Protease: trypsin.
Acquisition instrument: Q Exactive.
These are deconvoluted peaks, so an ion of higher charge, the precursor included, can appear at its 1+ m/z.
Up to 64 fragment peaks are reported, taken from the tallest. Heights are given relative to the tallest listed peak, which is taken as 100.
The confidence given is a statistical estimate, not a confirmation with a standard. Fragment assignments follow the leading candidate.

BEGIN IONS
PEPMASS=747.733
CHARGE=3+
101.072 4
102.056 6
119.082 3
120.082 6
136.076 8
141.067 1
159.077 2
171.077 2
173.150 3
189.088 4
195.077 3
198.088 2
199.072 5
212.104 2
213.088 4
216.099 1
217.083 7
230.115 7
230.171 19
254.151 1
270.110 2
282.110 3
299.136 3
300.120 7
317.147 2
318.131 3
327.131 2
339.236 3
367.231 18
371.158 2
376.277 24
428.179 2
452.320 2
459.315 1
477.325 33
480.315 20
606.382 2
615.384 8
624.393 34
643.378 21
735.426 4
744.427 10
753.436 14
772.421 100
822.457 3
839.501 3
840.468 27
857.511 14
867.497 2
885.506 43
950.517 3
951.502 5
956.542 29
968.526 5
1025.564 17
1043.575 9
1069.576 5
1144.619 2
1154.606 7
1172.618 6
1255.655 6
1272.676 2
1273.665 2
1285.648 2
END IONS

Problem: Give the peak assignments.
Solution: y1 +K(+229.16) = 376.277 | y2 +T = 477.325 | y3 +F = 624.393 | y4 +E = 753.436 | y5 +S = 840.468 | y6 +Q = 968.526 | y7 +T = 1069.576 | y9 +SE = 1285.648 | b1 +(+229.16)-H = 367.231 | b2 +L = 480.315 | b3 +Y = 643.378 | b4 +E = 772.421 | b5 +I = 885.506 | b6 +A = 956.542 | b7 +S = 1043.575 | b8 +E = 1172.618 | b9 +T = 1273.665 | y2-H2O = 459.315 | y3-H2O = 606.382 | y4-H2O = 735.426 | y5-H2O = 822.457 | y6-H2O = 950.517 | y6-NH3 = 951.502 | b5-H2O = 867.497 | b7-H2O = 1025.564 | b8-H2O = 1154.606 | b9-H2O = 1255.655 | a1 = 339.236 | a2 = 452.320 | a3 = 615.384 | a4 = 744.427 | a5 = 857.511 | a8 = 1144.619 | int(AS-H2O) = 141.067 | int(AS) = 159.077 | int(SE-CO) = 189.088 | int(QS-H2O) = 198.088 | int(SE-H2O) = 199.072 | int(TQ-H2O) = 212.104 | int(QS) = 216.099 | int(SE) = 217.083 | int(TQ) = 230.115 | int(TQS-H2O) = 299.136 | int(SET-H2O) = 300.120 | int(TQS) = 317.147 | int(SET) = 318.131 | imm. Q = 101.072 | imm. E = 102.056 | imm. F = 120.082 | imm. Y = 136.076 | intact tag = 230.171

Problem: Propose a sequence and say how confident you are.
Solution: {"(+229.16)-HLYEIASETQSEFTK(+229.16)": "99%"}

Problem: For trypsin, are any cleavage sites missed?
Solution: Zero.

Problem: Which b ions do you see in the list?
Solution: b1, b2, b3, b4, b5, b6, b7, b8 and b9.